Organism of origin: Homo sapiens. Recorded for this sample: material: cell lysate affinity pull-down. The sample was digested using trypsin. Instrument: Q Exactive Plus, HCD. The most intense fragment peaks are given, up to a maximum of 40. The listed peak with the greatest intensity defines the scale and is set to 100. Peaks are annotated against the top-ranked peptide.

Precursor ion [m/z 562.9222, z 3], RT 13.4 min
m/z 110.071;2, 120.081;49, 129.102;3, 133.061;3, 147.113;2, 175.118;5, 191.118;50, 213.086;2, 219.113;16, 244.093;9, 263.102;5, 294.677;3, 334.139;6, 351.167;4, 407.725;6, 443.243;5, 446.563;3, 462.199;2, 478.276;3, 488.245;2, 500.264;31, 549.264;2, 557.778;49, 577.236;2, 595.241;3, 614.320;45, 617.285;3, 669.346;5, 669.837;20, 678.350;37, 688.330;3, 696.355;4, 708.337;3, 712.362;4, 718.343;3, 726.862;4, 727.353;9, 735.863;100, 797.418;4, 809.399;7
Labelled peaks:
175.118  y(1)
488.245  y(4)
617.285  y(5)
688.330  y(6)
Best hit: IQDPTEDAEAEDTPR (fairly confident, 90%)
Calculated mass: 1685.7380 Da; Matched intensity: 3%; Taxon: Homo sapiens; Stretches of unproven order: I1-E9, D12-P14